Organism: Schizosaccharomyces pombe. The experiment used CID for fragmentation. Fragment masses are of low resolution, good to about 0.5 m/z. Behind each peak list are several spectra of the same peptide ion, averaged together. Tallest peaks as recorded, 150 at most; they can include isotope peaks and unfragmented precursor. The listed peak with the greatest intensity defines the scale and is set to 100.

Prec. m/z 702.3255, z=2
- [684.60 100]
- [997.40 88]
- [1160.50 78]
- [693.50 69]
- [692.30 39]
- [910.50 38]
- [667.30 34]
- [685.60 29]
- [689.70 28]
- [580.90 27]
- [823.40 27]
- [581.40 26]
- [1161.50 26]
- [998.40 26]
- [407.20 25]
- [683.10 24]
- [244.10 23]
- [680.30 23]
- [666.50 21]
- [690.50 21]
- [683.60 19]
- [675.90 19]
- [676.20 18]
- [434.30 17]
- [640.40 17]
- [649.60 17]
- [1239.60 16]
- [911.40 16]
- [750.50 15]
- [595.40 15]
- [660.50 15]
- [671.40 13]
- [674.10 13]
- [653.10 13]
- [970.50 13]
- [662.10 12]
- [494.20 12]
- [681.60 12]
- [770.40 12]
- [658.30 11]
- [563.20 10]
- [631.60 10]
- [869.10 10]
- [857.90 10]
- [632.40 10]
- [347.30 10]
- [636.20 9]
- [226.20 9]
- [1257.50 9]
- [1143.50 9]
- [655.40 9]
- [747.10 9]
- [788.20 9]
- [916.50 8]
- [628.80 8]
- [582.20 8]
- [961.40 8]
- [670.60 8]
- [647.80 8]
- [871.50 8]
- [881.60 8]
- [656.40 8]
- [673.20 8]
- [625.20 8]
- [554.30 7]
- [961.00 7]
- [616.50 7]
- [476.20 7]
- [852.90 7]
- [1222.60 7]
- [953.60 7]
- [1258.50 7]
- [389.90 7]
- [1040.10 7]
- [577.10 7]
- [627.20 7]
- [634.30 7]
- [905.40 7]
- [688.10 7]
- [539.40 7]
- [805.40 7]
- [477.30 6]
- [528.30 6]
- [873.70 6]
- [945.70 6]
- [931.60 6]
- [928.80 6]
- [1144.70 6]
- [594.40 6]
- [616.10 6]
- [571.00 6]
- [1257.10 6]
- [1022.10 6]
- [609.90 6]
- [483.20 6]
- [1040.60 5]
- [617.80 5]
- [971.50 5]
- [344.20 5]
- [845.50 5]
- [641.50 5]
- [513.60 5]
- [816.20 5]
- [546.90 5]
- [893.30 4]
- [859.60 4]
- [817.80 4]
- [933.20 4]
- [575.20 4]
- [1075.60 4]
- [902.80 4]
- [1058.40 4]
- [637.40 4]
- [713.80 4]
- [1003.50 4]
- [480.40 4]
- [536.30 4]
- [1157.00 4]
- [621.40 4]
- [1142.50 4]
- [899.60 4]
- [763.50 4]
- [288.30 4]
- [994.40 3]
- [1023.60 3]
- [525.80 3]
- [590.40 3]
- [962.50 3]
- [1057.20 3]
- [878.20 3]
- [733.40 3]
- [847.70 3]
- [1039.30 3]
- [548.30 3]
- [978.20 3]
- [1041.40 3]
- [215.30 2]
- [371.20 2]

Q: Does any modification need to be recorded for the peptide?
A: No, there is none to report.

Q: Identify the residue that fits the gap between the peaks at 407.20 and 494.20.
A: The peaks are 87.00 apart, matching serine (S) with residue mass 87.03.

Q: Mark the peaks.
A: 347.30 y3, 434.30 y4, 910.50 y8, 997.40 y9, 1160.50 y10, 244.10 b2, 407.20 b3, 494.20 b4, 970.50 b8, 1257.50 b11, 692.30 y6-NH3, 1143.50 y10-NH3, 226.20 b2-H2O, 476.20 b4-H2O, 563.20 b5-H2O, 1239.60 b11-H2O, 581.40 y5 or b5, 823.40 y7 or b7, 693.50 parent-H2O++, 911.40 y8 M+1, 971.50 b8 M+1, 998.40 y9 M+1, 1144.70 y10-NH3 M+1, 1161.50 y10 M+1, 1258.50 b11 M+1

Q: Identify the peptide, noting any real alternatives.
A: DQYSSNQFSSLK [very strong, 99%]

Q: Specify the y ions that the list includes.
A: y3, y4, y8, y9 and y10.

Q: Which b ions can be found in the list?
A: b2, b3, b4, b8 and b11.

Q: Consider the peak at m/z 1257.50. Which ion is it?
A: m/z 1257.50: b11, the first 11 residues (DQYSSNQFSSL), charge 1+.